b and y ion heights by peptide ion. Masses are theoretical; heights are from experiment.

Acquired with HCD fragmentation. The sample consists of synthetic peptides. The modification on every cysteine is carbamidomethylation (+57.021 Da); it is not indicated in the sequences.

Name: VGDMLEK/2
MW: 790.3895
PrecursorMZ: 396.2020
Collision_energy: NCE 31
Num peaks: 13
147.113 12 y1+
157.097 15 b2+
260.644 1 y4++
272.124 6 b3+
276.155 17 y2+
318.157 1 y5++
389.239 8 y3+
403.165 1 b4+
516.249 1 b5+
520.280 17 y4+
635.307 21 y5+
645.291 1 b6+
692.328 100 y6+

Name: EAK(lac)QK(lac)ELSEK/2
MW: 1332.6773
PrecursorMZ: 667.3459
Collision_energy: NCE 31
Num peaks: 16
147.113 100 y1+
201.087 7 b2+
276.155 28 y2+
363.187 84 y3+
401.203 33 b3+
403.219 2 y6++
476.271 33 y4+
529.262 10 b4+
567.306 59 y8++
605.314 54 y5+
729.378 2 b5+
805.430 88 y6+
858.420 5 b6+
933.489 53 y7+
971.504 2 b7+
1133.605 22 y8+

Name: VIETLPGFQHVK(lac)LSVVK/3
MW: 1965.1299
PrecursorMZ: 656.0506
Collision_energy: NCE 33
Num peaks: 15
147.113 37 y1+
173.128 20 y3++
213.160 30 b2+
246.181 12 y2+
432.282 11 y4+
443.250 8 b4+
628.872 5 y10++
657.382 7 y11++
705.909 100 y12++
762.451 8 y13++
844.550 8 y7+
910.519 7 b16++
981.609 19 y8+
1109.668 7 y9+
1410.810 24 y12+

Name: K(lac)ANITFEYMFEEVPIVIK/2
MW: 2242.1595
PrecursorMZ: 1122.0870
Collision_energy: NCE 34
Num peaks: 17
147.113 15 y1+
260.197 15 y2+
272.160 46 b2+
359.265 20 y3+
386.203 98 b3+
499.287 20 b4+
569.402 100 y5+
600.335 6 b5+
668.471 14 y6+
797.513 7 y7+
876.446 6 b7+
926.556 10 y8+
1073.624 18 y9+
1204.665 12 y10+
1367.728 13 y11+
1496.771 14 y12+
1744.887 15 y14+

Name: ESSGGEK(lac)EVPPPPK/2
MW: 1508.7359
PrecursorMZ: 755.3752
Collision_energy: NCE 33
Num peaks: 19
147.113 7 y1+
217.082 4 b2+
244.166 21 y2+
341.218 46 y3+
418.157 1 b5+
438.271 32 y4+
482.279 2 y8++
535.324 100 y5+
634.392 8 y6+
763.435 10 y7+
876.358 4 b8+
963.551 11 y8+
975.427 2 b9+
1072.479 1 b10+
1092.594 2 y9+
1149.615 4 y10+
1206.636 5 y11+
1266.585 2 b12+
1293.668 3 y12+

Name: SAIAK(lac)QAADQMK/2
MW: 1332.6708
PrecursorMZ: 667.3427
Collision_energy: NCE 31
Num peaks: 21
147.113 64 y1+
159.076 34 b2+
272.160 100 b3+
278.153 7 y2+
343.198 30 b4+
396.189 3 y7++
406.212 9 y3+
496.247 8 y8++
521.239 11 y4+
531.766 11 y9++
543.314 4 b5+
588.308 5 y10++
592.276 23 y5+
663.313 52 y6+
671.372 8 b6+
742.409 1 b7+
791.372 46 y7+
813.446 2 b8+
991.488 37 y8+
1062.525 44 y9+
1175.609 4 y10+

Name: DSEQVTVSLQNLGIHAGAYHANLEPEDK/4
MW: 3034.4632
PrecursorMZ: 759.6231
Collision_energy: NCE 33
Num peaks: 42
147.113 18 y1+
203.066 16 b2+
262.140 36 y2+
332.109 23 b3+
391.182 3 y3+
460.167 47 b4+
488.235 100 y4+
517.911 3 y14+++
526.754 9 y9++
559.236 19 b5+
574.613 3 y16+++
617.278 15 y5+
650.322 5 y18+++
660.284 8 b6+
672.315 3 y12++
693.008 8 y19+++
707.833 8 y13++
730.362 5 y6+
730.703 7 y20+++
731.363 16 b21+++
759.713 18 y21+++
776.363 30 y14++
792.736 6 y22+++
826.419 4 y23+++
832.905 10 y15++
844.405 22 y7+
861.416 54 y16++
915.442 20 y8+
917.958 14 y17++
974.979 39 y18++
1039.009 20 y19++
1052.501 11 y9+
1095.551 13 y20++
1096.540 11 b21++
1139.067 47 y21++
1188.601 6 y22++
1215.564 5 y10+
1239.125 5 y23++
1343.623 20 y12+
1414.660 16 y13+
1551.719 15 y14+
1721.824 6 y16+

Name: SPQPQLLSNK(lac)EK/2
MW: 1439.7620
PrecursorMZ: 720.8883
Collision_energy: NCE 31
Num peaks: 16
147.113 12 y1+
185.092 17 b2+
276.155 5 y2+
313.151 23 b3+
410.203 5 b4+
476.271 7 y3+
564.817 22 y9++
590.314 10 y4+
651.346 7 b6+
677.346 39 y5+
790.430 23 y6+
903.515 17 y7+
965.505 1 b9+
1031.573 7 y8+
1128.626 100 y9+
1256.684 7 y10+

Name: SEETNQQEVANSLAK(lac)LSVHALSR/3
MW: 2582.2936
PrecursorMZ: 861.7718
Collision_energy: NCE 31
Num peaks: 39
175.119 48 y1+
217.082 100 b2+
262.151 22 y2+
292.169 6 y5++
346.124 23 b3+
375.235 21 y3+
441.761 11 y8++
446.272 40 y4+
447.172 24 b4+
541.819 3 y9++
561.215 9 b5+
577.338 10 y10++
583.331 31 y5+
633.880 7 y11++
677.396 7 y12++
682.399 12 y6+
689.274 10 b6+
734.418 12 y13++
769.432 59 y7+
769.936 31 y14++
819.470 13 y15++
851.400 1 b15++
882.516 38 y8+
883.992 42 y16++
946.375 3 b8+
948.021 20 y17++
1012.050 1 y18++
1069.072 8 y19++
1069.522 1 b19++
1082.632 20 y9+
1105.040 1 b20++
1119.595 9 y20++
1153.669 48 y10+
1184.117 12 y21++
1266.753 9 y11+
1353.785 5 y12+
1467.828 15 y13+
1538.865 11 y14+
1766.976 1 y16+

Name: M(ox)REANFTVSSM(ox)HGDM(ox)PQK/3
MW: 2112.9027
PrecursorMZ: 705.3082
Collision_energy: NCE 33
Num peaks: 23
147.113 54 y1+
275.171 16 y2+
372.224 69 y3+
383.171 29 b6++
414.687 38 y7++
433.695 65 b7++
504.223 18 b4+
519.260 42 y4+
526.745 20 b9++
531.721 16 y9++
575.237 21 y10++
618.266 86 b5+
691.308 91 y6+
765.335 65 b6+
798.333 62 b14++
828.367 36 y7+
866.383 100 b7+
871.850 49 b15++
965.451 61 b8+
1062.434 19 y9+
1139.515 18 b10+
1149.466 43 y10+
1286.550 18 b11+

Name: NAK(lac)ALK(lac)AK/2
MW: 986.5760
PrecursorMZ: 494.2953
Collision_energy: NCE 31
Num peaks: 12
147.113 100 y1+
186.087 34 b2+
218.150 13 y2+
386.203 29 b3+
401.755 16 y6++
418.266 15 y3+
437.274 8 y7++
457.241 8 b4+
531.350 21 y4+
602.387 80 y5+
802.503 32 y6+
873.540 3 y7+

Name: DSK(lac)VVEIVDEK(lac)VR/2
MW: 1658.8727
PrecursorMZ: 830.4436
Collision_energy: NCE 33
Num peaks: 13
175.119 26 y1+
274.187 6 y2+
403.182 82 b3+
474.303 8 y3+
502.251 22 b4+
601.319 5 b5+
603.346 31 y4+
718.373 21 y5+
817.441 40 y6+
930.525 29 y7+
1059.568 60 y8+
1158.636 100 y9+
1257.705 32 y10+

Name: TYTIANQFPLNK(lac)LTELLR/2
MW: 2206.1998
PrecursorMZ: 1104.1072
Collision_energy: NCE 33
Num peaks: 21
175.119 8 y1+
265.118 15 b2+
288.203 4 y2+
366.166 14 b3+
401.287 6 y3+
479.250 2 b4+
530.330 3 y4+
550.287 2 b5+
631.377 8 y5+
634.882 2 y10++
664.330 2 b6+
744.461 7 y6+
792.389 3 b7+
944.578 6 y7+
1058.620 6 y8+
1171.704 3 y9+
1268.757 100 y10+
1415.826 31 y11+
1543.884 10 y12+
1657.927 14 y13+
1728.964 13 y14+

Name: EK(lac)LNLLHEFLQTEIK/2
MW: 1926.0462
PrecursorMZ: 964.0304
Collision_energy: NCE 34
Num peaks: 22
147.113 55 y1+
260.197 62 y2+
330.166 100 b2+
389.239 10 y3+
443.250 30 b3+
490.287 39 y4+
557.293 12 b4+
572.803 16 y9++
618.346 16 y5+
670.377 31 b5+
731.430 13 y6+
799.451 11 y13++
878.498 22 y7+
920.520 21 b7+
1007.541 32 y8+
1144.600 79 y9+
1196.631 34 b9+
1257.684 47 y10+
1309.715 33 b10+
1370.768 19 y11+
1484.811 25 y12+
1597.895 17 y13+